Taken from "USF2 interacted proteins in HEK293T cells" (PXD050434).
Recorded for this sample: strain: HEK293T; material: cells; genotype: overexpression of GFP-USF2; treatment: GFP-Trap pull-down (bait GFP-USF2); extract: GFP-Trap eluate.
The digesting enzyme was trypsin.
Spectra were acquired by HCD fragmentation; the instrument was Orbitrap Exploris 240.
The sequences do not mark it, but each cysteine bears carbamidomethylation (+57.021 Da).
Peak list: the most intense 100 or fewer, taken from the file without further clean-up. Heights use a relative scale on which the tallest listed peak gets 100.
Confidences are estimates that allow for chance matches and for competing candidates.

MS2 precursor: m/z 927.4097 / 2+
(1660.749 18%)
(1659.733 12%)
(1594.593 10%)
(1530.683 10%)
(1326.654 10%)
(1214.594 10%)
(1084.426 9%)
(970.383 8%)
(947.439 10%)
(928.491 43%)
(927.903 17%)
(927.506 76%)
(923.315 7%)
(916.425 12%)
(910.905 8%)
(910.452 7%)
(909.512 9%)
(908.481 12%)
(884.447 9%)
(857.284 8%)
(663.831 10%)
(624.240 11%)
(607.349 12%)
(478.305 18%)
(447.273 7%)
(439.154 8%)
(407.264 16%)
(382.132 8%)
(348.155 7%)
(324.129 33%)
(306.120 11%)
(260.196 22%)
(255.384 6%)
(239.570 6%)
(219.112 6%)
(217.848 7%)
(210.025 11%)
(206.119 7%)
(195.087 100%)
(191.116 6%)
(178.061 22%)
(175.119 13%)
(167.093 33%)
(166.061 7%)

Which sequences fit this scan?
GHEDSNGCINYEAFLK (confident)

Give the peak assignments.
y2 = 260.196, y3 = 407.264, y4 = 478.305, y5 = 607.349, y7 = 884.447, y10 = 1214.594, y13 = 1530.683, y14 = 1659.733, b2 = 195.087, b3 = 324.129, b4 = 439.154, b8 = 857.284, b9 = 970.383, b10 = 1084.426, b11^2 = 624.240, b14 = 1594.593, b3-18 = 306.120, a2 = 167.093, AF-28 internal = 191.116, AF internal = 219.112, EAF internal = 348.155, HED internal = 382.132, y14 M+1 = 1660.749

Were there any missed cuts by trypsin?
No missed sites.

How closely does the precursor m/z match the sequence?
theoretical_mz=927.4098; error=-0.1 ppm.

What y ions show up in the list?
y2, y3, y4, y5, y7, y10, y13 and y14.

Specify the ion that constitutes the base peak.
For m/z 195.087, the assignment is b2: the first 2 residues (GH), charge 1+.